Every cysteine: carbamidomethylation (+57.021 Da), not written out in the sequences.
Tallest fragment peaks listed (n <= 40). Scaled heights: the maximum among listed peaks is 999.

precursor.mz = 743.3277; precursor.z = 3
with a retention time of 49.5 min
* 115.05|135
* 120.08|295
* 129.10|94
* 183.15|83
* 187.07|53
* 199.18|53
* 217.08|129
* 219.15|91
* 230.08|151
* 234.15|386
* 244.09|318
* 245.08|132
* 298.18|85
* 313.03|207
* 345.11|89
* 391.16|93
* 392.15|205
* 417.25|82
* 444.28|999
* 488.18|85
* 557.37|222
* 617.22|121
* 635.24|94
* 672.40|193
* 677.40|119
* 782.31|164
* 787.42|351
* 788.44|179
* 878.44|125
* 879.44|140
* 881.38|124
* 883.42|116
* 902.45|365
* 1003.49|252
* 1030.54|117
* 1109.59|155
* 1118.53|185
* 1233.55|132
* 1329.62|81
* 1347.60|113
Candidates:
1. GGEFDEFVNDDTDDDLPISK 99%
Elemental formula: C95H138N22O40
Calculated monoisotopic mass: 2226.9441 Da
Mass error: +7.7 ppm
Intensity explained: 78%
Protein: RNA polymerase-associated protein CTR9 homolog (CTR9, Q6PD62)
Protein's organism: Homo sapiens
Observed mass: 2226.961 Da
Matched peaks: 444.28 y4, 234.15 y2, 902.45 y8, 787.42 y7, 244.09 b3, 120.08 immonium F, 1003.49 y9, 557.37 y5, 392.15 EFD internal, 672.40 y6, 1118.53 y10, 782.31 b7, 230.08 ND internal, 115.05 b2, 1233.55 y11, 245.08 DE internal, 217.08 DT internal, 881.38 b8, 617.22 b6-H2O, 1347.60 y12, 129.10 y1-H2O, 635.24 b6, 391.16 b4, 345.11 NDD internal, 298.18 PIS internal, 488.18 b5-H2O, 187.07 GE internal

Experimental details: Sample from Homo sapiens. The sample was digested using trypsin. Fragmentation by HCD.